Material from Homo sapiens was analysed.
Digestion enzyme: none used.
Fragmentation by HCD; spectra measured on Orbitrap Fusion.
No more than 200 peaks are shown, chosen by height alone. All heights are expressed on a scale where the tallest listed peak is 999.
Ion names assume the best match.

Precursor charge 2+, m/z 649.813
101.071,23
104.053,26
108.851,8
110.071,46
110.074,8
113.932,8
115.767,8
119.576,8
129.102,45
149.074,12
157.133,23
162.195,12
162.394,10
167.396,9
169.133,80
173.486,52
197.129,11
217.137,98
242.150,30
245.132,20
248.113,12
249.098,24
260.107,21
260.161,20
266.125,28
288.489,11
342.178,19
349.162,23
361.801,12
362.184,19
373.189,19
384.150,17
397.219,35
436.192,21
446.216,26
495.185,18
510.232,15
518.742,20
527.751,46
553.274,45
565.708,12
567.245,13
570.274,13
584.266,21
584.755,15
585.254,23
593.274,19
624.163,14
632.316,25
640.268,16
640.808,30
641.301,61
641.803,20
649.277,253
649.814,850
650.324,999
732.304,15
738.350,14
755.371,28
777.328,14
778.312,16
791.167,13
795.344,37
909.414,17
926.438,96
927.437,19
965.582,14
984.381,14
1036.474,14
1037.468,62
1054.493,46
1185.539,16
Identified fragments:
m/z 260.161: y2
m/z 397.219: y3
m/z 755.371: y6
m/z 926.438: y8
m/z 1054.493: y9
m/z 527.751: y9^2
m/z 1185.539: y10
m/z 593.274: y10^2
m/z 245.132: b2
m/z 373.189: b3
m/z 584.266: b10^2
m/z 242.150: y2-18
m/z 738.350: y6-17
m/z 909.414: y8-17
m/z 1036.474: y9-18
m/z 1037.468: y9-17
m/z 518.742: y9-18^2
m/z 584.755: y10-17^2
m/z 217.137: a2
m/z 640.808: p-18^2
m/z 641.301: p-17^2
m/z 649.814: p^2
m/z 260.107: internal-MQ
m/z 266.125: internal-QH
m/z 101.071: immonium Q
m/z 104.053: immonium M
m/z 110.071: immonium H
m/z 641.803: p-17^2 iso1
m/z 927.437: y8 iso1
Hits:
1) IMQGNTEQHQL | 99%
Molecular formula: C53H87N17O19S | Monoisotopic mass: 1297.6085 Da | Intensity explained: 46% | Backbone bonds with an ion: 7 of 10 | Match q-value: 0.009 | Taxon: Homo sapiens | Precursor neutral mass: 1297.611 Da | Order not shown by the fragments: G4-N5, T6-Q8